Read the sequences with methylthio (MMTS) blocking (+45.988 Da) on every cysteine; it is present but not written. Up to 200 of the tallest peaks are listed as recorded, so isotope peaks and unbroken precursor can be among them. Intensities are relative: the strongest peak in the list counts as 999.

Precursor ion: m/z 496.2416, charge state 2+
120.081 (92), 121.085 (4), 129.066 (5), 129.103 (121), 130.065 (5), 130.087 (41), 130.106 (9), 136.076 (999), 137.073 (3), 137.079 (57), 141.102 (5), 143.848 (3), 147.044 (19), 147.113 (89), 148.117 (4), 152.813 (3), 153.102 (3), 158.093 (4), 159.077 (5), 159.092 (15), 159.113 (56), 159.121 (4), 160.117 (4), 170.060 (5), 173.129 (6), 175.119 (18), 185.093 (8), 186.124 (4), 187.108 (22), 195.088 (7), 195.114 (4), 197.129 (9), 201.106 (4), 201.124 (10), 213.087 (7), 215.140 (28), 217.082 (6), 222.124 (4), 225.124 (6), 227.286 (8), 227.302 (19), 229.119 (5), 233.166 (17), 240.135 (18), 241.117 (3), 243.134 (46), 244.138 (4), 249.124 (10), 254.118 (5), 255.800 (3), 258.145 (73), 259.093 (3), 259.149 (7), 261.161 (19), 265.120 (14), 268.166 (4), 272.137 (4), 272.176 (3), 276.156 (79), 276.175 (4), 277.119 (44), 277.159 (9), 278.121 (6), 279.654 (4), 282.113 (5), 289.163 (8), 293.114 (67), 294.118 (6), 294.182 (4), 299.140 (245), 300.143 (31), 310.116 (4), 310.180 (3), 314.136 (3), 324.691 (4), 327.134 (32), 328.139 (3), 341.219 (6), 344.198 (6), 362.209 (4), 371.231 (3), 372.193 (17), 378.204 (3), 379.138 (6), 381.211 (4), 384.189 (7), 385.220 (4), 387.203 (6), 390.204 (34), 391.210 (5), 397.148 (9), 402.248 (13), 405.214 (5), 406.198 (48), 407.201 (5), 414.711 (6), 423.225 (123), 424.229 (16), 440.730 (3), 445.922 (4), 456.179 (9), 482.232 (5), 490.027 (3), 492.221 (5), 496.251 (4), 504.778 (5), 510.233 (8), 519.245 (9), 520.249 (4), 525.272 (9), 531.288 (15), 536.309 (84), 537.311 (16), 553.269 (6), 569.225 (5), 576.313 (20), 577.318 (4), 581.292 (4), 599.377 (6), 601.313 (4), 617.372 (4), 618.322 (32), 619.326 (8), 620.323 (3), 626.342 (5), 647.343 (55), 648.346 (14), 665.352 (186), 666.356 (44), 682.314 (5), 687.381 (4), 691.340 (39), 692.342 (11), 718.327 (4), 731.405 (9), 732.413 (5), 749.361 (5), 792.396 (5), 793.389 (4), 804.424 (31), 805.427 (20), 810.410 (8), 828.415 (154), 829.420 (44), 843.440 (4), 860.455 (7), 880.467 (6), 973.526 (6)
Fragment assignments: Imm-F (120.081), Imm-F isotope (121.085), y1-H2O (129.103), y1-NH3 (130.087), y1-H2O isotope (130.106), Imm-Y (136.076), Imm-Y isotope (137.079), y1 (147.113), y1 isotope (148.117), internal EL-CO (215.140), internal EL-H2O (225.124), internal LF-CO (233.166), internal EL (243.134), internal EL isotope (244.138), internal FE-CO (249.124), y2-H2O (258.145), y2-H2O isotope (259.149), internal LF (261.161), internal YE-CO (265.120), y2 (276.156), internal FE (277.119), y2 isotope (277.159), internal FE isotope (278.121), internal YE (293.114), internal YE isotope (294.118), a2 (299.140), a2 isotope (300.143), b2 (327.134), b2 isotope (328.139), internal ELF-H2O (372.193), internal ELF (390.204), internal ELF isotope (391.210), y3-H2O (405.214), y3-NH3 (406.198), y3-NH3 isotope (407.201), y6(2+) (414.711), y3 (423.225), y3 isotope (424.229), b3 (456.179), internal ELFE (519.245), internal ELFE isotope (520.249), y4 (536.309), y4 isotope (537.311), internal YELF (553.269), y5-H2O (647.343), y5-H2O isotope (648.346), y5 (665.352), y5 isotope (666.356), y6-H2O (810.410), y6 (828.415), y6 isotope (829.420)
Leading candidate: YYELFEK
Confidence in the match: 99%
Elemental formula: C49H66N8O14; Share of listed intensity explained: 80%; Cleavages seen: 6 of 6; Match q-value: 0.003; Order taken from the database: none

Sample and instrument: Species: Arabidopsis thaliana. Recorded for this sample: strain: Col-0; material: seedlings, 7-day-old; extract: streptavidin pull-down of biotinylated proteins, on-bead trypsin digest. The enzyme used for digestion was trypsin. Instrument: Orbitrap Exploris 480; fragmentation: HCD.